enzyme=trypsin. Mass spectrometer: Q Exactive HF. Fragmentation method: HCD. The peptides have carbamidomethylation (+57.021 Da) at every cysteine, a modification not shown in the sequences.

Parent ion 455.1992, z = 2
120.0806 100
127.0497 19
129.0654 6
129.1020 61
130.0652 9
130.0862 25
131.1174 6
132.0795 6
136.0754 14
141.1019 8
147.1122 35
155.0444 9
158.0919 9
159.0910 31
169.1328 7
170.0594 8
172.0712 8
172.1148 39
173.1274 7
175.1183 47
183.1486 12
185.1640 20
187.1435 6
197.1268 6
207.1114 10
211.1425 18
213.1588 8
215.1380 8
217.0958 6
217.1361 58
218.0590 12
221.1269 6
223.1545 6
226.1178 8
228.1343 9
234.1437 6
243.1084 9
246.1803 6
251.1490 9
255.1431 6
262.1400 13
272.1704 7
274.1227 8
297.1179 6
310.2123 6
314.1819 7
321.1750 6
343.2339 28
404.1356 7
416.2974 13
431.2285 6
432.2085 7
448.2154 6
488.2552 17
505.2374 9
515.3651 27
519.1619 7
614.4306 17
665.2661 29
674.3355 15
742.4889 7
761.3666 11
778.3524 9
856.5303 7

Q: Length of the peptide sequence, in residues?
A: Number of residues: 7.

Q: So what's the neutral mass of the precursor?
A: 908.384 Da, obtained as 2 × (m/z − 1.00728).

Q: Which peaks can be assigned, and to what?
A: [(147.1122, "y_1"), (262.1400, "y_2"), (448.2154, "y_3"), (505.2374, "y_4"), (665.2661, "y_5"), (778.3524, "y_6"), (129.1020, "y_1-H2O"), (130.0862, "y_1-NH3"), (217.1361, "a_2"), (404.1356, "int. CGW"), (519.1619, "int. CGWD"), (159.0910, "immonium W")]

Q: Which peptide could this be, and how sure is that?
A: MICGWDK
Match confidence: secure

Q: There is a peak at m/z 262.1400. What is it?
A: Identity of m/z 262.1400: y_2 - the last 2 residues (DK), charge 1+.

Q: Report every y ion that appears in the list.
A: y1, y2, y3, y4, y5 and y6.

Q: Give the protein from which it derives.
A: Proteasome subunit beta type-5 (Psmb5, O55234), residues 159 to 165 (not unique: other genes encoding it, 1).